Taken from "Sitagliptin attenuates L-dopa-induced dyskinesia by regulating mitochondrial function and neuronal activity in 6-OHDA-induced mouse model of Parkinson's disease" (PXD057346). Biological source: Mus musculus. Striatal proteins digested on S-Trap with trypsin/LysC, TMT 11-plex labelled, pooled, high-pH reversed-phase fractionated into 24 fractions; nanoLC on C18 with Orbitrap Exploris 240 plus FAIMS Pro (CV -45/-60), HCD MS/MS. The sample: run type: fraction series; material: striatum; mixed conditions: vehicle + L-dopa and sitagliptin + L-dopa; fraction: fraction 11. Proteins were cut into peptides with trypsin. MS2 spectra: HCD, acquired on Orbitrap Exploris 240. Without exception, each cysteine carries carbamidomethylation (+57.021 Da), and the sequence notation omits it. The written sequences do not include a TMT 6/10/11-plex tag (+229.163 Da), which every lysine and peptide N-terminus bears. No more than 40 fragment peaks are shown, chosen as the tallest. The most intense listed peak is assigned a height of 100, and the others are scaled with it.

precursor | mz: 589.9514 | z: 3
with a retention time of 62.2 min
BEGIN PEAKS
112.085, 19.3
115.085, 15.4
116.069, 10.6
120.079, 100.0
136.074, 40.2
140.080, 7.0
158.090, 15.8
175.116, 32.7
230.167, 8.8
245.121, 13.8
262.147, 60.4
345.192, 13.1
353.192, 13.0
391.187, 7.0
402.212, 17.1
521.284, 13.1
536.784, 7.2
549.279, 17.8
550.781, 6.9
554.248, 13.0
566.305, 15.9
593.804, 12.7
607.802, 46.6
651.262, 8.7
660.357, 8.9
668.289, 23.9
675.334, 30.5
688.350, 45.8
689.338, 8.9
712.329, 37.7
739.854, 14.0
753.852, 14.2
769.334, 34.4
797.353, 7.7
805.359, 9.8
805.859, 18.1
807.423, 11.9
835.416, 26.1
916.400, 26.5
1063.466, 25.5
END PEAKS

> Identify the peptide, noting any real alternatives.
* DGFRFFTNYESR (confidence 0.99)

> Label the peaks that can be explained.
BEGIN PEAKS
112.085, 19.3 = imm R-NH3
115.085, 15.4 = ?
116.069, 10.6 = ?
120.079, 100.0 = imm F
136.074, 40.2 = imm Y
140.080, 7.0 = ?
158.090, 15.8 = y1-NH3
175.116, 32.7 = y1
230.167, 8.8 = whole tag
245.121, 13.8 = y2-NH3
262.147, 60.4 = y2
345.192, 13.1 = b1
353.192, 13.0 = b4++
391.187, 7.0 = y3
402.212, 17.1 = b2
521.284, 13.1 = a3
536.784, 7.2 = ?
549.279, 17.8 = b3
550.781, 6.9 = b7++
554.248, 13.0 = y4
566.305, 15.9 = ?
593.804, 12.7 = ?
607.802, 46.6 = b8++
651.262, 8.7 = y5-NH3
660.357, 8.9 = ?
668.289, 23.9 = y5
675.334, 30.5 = ?
688.350, 45.8 = b4-NH3
689.338, 8.9 = b9++
712.329, 37.7 = y11++
739.854, 14.0 = ?
753.852, 14.2 = b10++
769.334, 34.4 = y6
797.353, 7.7 = ?
805.359, 9.8 = ?
805.859, 18.1 = ?
807.423, 11.9 = ?
835.416, 26.1 = b5-NH3
916.400, 26.5 = y7
1063.466, 25.5 = y8
END PEAKS